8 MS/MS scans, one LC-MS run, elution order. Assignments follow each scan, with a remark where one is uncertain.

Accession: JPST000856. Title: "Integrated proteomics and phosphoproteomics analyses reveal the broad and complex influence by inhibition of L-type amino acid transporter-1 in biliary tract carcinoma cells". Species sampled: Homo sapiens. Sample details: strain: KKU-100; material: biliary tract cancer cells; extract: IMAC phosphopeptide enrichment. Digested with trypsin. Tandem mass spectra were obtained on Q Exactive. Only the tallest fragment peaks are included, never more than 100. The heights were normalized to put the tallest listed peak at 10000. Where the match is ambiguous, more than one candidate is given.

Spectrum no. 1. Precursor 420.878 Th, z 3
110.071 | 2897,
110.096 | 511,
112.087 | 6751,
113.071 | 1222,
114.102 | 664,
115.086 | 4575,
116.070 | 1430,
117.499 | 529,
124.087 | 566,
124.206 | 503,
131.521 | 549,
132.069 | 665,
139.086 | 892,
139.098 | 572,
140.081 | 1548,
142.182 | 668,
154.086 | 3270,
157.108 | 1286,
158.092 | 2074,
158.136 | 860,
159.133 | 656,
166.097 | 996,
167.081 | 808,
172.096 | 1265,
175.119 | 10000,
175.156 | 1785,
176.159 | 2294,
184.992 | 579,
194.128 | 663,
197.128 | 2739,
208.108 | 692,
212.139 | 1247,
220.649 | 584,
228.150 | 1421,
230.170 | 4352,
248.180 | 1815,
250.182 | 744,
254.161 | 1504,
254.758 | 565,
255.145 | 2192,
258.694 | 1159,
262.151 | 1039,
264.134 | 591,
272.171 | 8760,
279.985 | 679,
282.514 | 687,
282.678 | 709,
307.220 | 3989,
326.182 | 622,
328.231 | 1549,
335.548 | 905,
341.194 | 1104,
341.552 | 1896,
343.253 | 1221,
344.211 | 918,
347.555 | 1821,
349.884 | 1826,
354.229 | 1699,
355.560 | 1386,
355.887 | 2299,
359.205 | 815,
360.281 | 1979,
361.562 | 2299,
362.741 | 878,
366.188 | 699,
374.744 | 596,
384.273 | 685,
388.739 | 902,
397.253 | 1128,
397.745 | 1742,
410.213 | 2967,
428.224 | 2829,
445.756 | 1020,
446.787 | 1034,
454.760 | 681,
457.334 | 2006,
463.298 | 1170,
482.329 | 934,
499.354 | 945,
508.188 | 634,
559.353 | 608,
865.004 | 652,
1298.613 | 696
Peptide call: [+229.1629]-LRRS[+79.9663]S[+79.9663]PR
Probability correct: 99%
Matched peaks: 175.119 (y1) | 272.171 (y2) | 343.253 (b1) | 499.354 (b2) | 250.182 (b2 2+) | 328.231 (b3 2+) | 157.108 (y1-H2O) | 158.092 (y1-NH3) | 254.161 (y2-H2O) | 255.145 (y2-NH3) | 341.194 (y3-H3PO4) | 508.188 (y4-H3PO4) | 482.329 (b2-NH3) | 362.741 (b4-H3PO4 2+) | 112.087 (R-NH3 immonium) | 230.170 (cleaved tag)

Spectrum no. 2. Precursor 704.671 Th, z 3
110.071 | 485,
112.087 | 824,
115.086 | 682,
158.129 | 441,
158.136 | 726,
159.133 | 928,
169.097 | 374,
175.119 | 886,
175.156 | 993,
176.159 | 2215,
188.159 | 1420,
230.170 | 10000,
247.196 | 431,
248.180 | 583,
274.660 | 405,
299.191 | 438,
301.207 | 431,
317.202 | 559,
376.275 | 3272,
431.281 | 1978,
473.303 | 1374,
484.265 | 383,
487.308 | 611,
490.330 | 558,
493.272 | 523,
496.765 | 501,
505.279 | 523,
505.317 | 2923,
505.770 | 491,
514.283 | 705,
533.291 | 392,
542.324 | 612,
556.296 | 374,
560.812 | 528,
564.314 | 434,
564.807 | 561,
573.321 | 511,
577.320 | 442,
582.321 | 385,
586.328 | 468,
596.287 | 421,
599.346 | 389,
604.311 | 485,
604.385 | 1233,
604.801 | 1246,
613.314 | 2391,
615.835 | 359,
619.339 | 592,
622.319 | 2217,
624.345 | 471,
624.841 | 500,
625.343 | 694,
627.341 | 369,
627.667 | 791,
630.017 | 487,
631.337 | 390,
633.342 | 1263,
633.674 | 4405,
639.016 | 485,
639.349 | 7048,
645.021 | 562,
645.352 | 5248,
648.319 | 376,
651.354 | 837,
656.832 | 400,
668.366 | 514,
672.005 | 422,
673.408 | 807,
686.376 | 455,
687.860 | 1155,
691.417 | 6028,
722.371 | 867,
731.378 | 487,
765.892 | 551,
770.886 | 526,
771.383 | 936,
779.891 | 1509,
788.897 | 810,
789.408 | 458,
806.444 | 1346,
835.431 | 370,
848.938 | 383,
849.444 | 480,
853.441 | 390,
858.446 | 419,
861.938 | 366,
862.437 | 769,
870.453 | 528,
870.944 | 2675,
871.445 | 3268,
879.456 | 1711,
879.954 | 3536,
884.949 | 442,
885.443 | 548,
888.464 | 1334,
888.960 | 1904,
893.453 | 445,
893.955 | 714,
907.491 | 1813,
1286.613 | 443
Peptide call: [+229.1629]-SRS[+79.9663]GSQGRTDS[+79.9663]VEK[+229.1629]
Probability correct: 85%
Also possible: [+229.1629]-SRSGS[+79.9663]QGRTDS[+79.9663]VEK[+229.1629] 10%
Matched peaks for the leading candidate: 376.275 (y1) | 505.317 (y2) | 604.385 (y3) | 771.383 (y4) | 317.202 (b1) | 473.303 (b2) | 487.308 (y2-H2O) | 673.408 (y4-H3PO4) | 615.835 (y9-H3PO4 2+) | 687.860 (y11-H3PO4 2+) | 542.324 (b3-H3PO4) | 599.346 (b4-H3PO4) | 686.376 (b5-H3PO4) | 514.283 (b8-H3PO4 2+) | 564.807 (b9-H3PO4 2+) | 622.319 (b10-H3PO4 2+) | 672.005 (precursor-H3PO4 3+) | 112.087 (R-NH3 immonium) | 230.170 (cleaved tag)

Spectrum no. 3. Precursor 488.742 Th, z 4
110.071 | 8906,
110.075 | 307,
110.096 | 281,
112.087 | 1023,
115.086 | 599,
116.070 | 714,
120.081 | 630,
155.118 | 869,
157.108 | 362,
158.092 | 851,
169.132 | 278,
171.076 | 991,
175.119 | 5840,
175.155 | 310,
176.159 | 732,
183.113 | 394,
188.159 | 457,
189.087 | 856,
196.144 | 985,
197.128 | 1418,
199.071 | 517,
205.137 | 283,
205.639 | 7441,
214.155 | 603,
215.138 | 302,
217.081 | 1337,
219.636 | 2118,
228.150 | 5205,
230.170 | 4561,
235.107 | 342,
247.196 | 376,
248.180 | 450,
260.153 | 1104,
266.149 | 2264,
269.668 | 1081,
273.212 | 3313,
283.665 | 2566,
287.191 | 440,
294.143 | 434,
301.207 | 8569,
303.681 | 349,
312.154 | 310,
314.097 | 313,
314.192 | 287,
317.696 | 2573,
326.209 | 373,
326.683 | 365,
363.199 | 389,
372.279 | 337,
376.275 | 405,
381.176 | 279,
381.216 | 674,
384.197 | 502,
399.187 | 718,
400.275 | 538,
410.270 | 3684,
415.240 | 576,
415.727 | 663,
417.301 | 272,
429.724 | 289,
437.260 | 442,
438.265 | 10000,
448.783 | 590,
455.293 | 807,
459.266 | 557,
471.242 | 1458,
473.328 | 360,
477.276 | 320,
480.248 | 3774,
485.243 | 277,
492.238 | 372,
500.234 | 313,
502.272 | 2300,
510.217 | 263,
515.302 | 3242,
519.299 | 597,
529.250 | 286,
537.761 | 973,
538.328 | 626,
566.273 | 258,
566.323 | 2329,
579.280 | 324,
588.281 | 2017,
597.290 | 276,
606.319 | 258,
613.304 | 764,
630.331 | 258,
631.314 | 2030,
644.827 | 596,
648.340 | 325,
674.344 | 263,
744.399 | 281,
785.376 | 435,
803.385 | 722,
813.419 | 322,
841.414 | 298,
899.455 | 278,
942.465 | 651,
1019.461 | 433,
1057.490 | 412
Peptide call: [+229.1629]-AHQITDES[+79.9663]LESTRR
Probability correct: 99%
Matched peaks: 175.119 (y1) | 519.299 (y4) | 260.153 (y4 2+) | 648.340 (y5) | 381.216 (y6 2+) | 301.207 (b1) | 438.265 (b2) | 219.636 (b2 2+) | 566.323 (b3) | 283.665 (b3 2+) | 157.108 (y1-H2O) | 158.092 (y1-NH3) | 314.192 (y2-NH3) | 415.240 (y3-NH3) | 502.272 (y4-NH3) | 630.331 (y5-H2O) | 631.314 (y5-NH3) | 744.399 (y6-NH3) | 415.727 (y7-H3PO4 2+) | 480.248 (y8-H3PO4 2+) | 537.761 (y9-H3PO4 2+) | 588.281 (y10-H3PO4 2+) | 644.827 (y11-H3PO4 2+) | 273.212 (a1) | 410.270 (a2) | 538.328 (a3) | 171.076 (int(ST-H2O)) | 189.087 (int(ST)) | 197.128 (int(IT-H2O)) | 199.071 (int(TD-H2O)) | 215.138 (int(IT)) | 217.081 (int(TD)) | 110.071 (H immonium) | 112.087 (R-NH3 immonium) | 230.170 (cleaved tag)

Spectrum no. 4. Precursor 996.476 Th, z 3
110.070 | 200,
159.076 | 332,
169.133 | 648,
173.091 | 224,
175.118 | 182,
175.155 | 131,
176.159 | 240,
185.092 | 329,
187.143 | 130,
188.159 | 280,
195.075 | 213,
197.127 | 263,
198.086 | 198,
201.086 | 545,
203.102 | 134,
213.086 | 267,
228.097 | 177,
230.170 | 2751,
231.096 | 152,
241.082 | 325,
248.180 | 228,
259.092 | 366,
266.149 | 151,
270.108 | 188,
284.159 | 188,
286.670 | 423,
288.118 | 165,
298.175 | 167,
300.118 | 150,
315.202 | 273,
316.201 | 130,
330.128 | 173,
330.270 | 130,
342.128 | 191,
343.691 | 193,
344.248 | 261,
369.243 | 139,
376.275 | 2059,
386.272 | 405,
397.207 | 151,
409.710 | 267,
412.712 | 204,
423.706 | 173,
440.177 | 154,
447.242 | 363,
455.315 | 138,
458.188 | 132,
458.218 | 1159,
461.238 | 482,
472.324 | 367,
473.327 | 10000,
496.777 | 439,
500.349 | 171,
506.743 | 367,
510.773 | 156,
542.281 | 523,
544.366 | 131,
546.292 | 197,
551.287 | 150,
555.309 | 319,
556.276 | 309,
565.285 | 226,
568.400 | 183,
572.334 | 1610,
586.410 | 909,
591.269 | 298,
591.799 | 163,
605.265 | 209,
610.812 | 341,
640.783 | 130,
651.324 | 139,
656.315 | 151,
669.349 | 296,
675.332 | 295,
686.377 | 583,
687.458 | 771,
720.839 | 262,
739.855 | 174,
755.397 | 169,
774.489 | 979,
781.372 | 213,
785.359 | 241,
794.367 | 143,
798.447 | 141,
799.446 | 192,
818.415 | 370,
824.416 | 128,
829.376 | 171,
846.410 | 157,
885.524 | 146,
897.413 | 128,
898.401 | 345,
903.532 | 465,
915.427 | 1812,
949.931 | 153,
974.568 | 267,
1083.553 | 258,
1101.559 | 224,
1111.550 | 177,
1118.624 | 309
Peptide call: [+229.1629]-RADNC[+57.0215]S[+79.9663]PVAEEETTGSAESTLPK[+229.1629]
Probability correct: 99%
Matched peaks: 376.275 (y1) | 473.327 (y2) | 586.410 (y3) | 687.458 (y4) | 774.489 (y5) | 903.532 (y6) | 974.568 (y7) | 1118.624 (y9) | 386.272 (b1) | 572.334 (b3) | 286.670 (b3 2+) | 686.377 (b4) | 343.691 (b4 2+) | 846.410 (b5) | 423.706 (b5 2+) | 605.265 (b8 2+) | 640.783 (b9 2+) | 455.315 (y2-H2O) | 568.400 (y3-H2O) | 885.524 (y6-H2O) | 555.309 (b3-NH3) | 669.349 (b4-NH3) | 829.376 (b5-NH3) | 915.427 (b6-H3PO4) | 458.218 (b6-H3PO4 2+) | 506.743 (b7-H3PO4 2+) | 1111.550 (b8-H3PO4) | 556.276 (b8-H3PO4 2+) | 591.799 (b9-H3PO4 2+) | 656.315 (b10-H3PO4 2+) | 720.839 (b11-H3PO4 2+) | 785.359 (b12-H3PO4 2+) | 818.415 (a5) | 159.076 (int(TG)) | 169.133 (int(PV-CO)) | 173.091 (int(AE-CO)) | 185.092 (int(TT-H2O)) | 197.127 (int(PV)) | 201.086 (int(AE)) | 203.102 (int(TT)) | 213.086 (int(ET-H2O)) | 231.096 (int(ET)) | 241.082 (int(EE-H2O)) | 259.092 (int(EE)) | 270.108 (int(SAE-H2O)) | 288.118 (int(SAE)) | 330.128 (int(AEE)) | 397.207 (int(PVAE)) | 230.170 (cleaved tag)

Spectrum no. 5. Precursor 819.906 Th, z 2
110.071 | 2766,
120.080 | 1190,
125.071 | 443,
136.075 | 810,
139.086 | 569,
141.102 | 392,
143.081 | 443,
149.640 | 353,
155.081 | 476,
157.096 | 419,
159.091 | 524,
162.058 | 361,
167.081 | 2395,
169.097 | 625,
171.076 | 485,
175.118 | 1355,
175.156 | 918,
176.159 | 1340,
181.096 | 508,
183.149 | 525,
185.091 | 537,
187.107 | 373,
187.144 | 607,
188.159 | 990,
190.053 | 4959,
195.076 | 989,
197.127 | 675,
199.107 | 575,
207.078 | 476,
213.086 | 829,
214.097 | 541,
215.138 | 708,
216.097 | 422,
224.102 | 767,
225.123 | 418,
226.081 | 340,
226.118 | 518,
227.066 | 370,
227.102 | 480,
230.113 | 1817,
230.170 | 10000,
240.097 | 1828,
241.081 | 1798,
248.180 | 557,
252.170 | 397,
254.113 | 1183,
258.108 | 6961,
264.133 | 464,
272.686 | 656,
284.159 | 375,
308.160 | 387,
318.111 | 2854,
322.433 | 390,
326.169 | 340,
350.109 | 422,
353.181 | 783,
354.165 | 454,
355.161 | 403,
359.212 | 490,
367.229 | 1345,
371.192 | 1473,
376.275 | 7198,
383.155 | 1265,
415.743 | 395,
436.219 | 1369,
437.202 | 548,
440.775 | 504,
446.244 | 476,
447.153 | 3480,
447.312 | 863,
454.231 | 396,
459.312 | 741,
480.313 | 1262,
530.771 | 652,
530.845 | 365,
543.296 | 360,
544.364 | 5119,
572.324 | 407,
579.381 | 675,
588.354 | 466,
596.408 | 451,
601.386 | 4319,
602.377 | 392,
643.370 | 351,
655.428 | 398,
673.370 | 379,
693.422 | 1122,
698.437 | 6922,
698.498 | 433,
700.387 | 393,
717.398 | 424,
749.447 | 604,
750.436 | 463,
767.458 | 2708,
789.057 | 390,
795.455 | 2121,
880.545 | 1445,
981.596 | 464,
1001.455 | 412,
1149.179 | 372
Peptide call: [+42.0106]-M[+15.9949]QELTLS[+79.9663]PGPAK[+229.1629]
Probability correct: 99%
Matched peaks: 376.275 (y1) | 447.312 (y2) | 544.364 (y3) | 601.386 (y4) | 698.437 (y5) | 190.053 (b1) | 318.111 (b2) | 447.153 (b3) | 767.458 (y6-H3PO4) | 880.545 (y7-H3PO4) | 440.775 (y7-H3PO4 2+) | 981.596 (y8-H3PO4) | 254.113 (b2-CH4SO) | 383.155 (b3-CH4SO) | 162.058 (a1) | 226.118 (int(GPA)) | 353.181 (int(QEL-H2O)) | 371.192 (int(QEL)) | 230.170 (cleaved tag)

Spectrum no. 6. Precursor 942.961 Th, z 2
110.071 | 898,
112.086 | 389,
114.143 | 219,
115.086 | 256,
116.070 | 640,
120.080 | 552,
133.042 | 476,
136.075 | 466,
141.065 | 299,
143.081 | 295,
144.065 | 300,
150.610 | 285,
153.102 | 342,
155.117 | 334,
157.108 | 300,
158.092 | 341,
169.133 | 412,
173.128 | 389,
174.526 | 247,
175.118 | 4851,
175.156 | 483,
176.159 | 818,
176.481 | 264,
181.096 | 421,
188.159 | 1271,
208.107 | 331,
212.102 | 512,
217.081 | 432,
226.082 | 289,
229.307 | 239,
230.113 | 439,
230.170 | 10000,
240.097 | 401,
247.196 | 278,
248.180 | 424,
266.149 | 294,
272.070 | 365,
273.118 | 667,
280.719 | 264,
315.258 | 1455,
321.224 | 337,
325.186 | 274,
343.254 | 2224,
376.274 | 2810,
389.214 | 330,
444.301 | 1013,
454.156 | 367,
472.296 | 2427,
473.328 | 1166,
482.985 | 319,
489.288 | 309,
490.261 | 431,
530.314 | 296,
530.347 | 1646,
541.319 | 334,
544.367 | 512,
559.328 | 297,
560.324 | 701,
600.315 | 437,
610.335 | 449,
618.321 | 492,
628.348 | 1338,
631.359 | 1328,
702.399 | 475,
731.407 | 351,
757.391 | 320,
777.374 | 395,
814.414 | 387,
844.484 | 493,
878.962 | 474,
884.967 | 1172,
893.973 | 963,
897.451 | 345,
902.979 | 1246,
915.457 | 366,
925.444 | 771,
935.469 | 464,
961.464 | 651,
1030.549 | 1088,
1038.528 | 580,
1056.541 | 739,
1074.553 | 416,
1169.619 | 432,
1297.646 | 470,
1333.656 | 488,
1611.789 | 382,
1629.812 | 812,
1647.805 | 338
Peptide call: [+229.1629]-LESS[+79.9663]EGEIIQTVDR
Probability correct: 95%
Matched peaks: 175.118 (y1) | 389.214 (y3) | 490.261 (y4) | 618.321 (y5) | 731.407 (y6) | 844.484 (y7) | 1030.549 (y9) | 343.254 (b1) | 472.296 (b2) | 559.328 (b3) | 157.108 (y1-H2O) | 158.092 (y1-NH3) | 273.118 (y2-NH3) | 600.315 (y5-H2O) | 541.319 (b3-H2O) | 628.348 (b4-H3PO4) | 757.391 (b5-H3PO4) | 814.414 (b6-H3PO4) | 1056.541 (b8-H3PO4) | 1169.619 (b9-H3PO4) | 315.258 (a1) | 444.301 (a2) | 893.973 (precursor-H3PO4 2+) | 112.086 (R-NH3 immonium) | 230.170 (cleaved tag)

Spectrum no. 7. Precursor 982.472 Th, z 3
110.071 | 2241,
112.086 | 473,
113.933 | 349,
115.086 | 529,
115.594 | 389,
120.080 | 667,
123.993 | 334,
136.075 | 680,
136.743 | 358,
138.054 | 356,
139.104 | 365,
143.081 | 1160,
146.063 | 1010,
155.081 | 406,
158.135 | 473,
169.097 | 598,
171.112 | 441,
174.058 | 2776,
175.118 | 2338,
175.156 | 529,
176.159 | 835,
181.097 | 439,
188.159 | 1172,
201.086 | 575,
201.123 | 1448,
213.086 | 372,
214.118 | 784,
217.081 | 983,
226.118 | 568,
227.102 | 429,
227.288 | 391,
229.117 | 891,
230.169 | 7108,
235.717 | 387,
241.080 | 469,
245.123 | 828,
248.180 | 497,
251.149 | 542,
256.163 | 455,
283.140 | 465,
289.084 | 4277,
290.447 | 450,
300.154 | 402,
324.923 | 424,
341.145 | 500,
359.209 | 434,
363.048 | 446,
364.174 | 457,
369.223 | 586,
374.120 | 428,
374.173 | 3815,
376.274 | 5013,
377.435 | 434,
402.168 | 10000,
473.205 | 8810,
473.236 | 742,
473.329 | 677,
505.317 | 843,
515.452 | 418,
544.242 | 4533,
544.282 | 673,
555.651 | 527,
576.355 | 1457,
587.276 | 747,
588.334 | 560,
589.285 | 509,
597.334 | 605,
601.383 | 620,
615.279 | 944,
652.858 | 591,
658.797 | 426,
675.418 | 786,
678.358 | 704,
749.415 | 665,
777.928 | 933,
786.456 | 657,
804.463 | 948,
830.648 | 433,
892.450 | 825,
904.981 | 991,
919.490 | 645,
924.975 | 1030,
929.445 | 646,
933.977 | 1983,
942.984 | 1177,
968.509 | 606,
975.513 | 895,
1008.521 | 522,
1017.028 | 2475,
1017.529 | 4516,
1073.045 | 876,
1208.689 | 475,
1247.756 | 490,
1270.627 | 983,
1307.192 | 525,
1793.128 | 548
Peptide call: [+42.0106]-MDLAAAAEPGAGS[+79.9663]QHLEVRDEVAEK[+229.1629]
Probability correct: 99%
Matched peaks: 376.274 (y1) | 505.317 (y2) | 576.355 (y3) | 675.418 (y4) | 804.463 (y5) | 919.490 (y6) | 174.058 (b1) | 289.084 (b2) | 402.168 (b3) | 473.205 (b4) | 544.242 (b5) | 615.279 (b6) | 786.456 (y5-H2O) | 968.509 (y16-H3PO4 2+) | 1017.028 (y17-H3PO4 2+) | 146.063 (a1) | 374.173 (a3) | 115.086 (int(AA-CO)) | 143.081 (int(AA)) | 155.081 (int(PG)) | 171.112 (int(VA)) | 201.086 (int(AE)) | 201.123 (int(DL-CO)) | 214.118 (int(AAA)) | 226.118 (int(PGA)) | 227.102 (int(EP)) | 229.117 (int(DL)) | 251.149 (int(HL)) | 256.163 (int(LAA)) | 283.140 (int(PGAG)) | 300.154 (int(DLA)) | 110.071 (H immonium) | 112.086 (R-NH3 immonium) | 230.169 (cleaved tag) | 1017.529 (y17-H3PO4 2+ M+1)

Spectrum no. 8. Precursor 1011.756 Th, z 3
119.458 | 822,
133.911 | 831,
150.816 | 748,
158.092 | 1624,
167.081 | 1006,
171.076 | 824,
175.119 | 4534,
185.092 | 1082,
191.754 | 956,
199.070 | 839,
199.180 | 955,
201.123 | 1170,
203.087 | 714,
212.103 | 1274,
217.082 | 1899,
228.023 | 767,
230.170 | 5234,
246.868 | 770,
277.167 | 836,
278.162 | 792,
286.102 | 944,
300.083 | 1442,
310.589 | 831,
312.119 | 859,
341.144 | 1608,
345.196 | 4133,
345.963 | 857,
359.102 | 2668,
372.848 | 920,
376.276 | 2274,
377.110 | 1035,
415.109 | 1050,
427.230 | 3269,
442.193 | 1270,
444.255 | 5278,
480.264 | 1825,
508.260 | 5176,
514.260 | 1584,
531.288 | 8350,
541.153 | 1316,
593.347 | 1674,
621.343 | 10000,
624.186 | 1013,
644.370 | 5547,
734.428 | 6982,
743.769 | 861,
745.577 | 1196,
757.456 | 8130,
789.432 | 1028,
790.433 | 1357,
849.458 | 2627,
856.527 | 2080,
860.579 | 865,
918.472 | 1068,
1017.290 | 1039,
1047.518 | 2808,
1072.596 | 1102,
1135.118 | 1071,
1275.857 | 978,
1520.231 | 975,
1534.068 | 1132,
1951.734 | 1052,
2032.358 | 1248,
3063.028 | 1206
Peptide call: [+229.1629]-DYILDS[+79.9663]EGDS[+79.9663]DDSC[+57.0215]DTVILSPTAR
Probability correct: 50%
Also possible: [+229.1629]-DYILDS[+79.9663]EGDSDDS[+79.9663]C[+57.0215]DTVILSPTAR 40%; [+229.1629]-DYILDSEGDS[+79.9663]DDS[+79.9663]C[+57.0215]DTVILSPTAR 5%
Matched peaks for the leading candidate: 175.119 (y1) | 444.255 (y4) | 531.288 (y5) | 644.370 (y6) | 757.456 (y7) | 856.527 (y8) | 1072.596 (y10) | 345.196 (b1) | 508.260 (b2) | 621.343 (b3) | 734.428 (b4) | 849.458 (b5) | 158.092 (y1-NH3) | 427.230 (y4-NH3) | 514.260 (y5-NH3) | 918.472 (b6-H3PO4) | 1047.518 (b7-H3PO4) | 480.264 (a2) | 593.347 (a3) | 167.081 (int(SP-H2O)) | 185.092 (int(SP)) | 199.070 (int(DT-H2O)) | 201.123 (int(TV)) | 217.082 (int(DT)) | 359.102 (int(C[+57.0215]DT-H2O)) | 377.110 (int(C[+57.0215]DT)) | 230.170 (cleaved tag)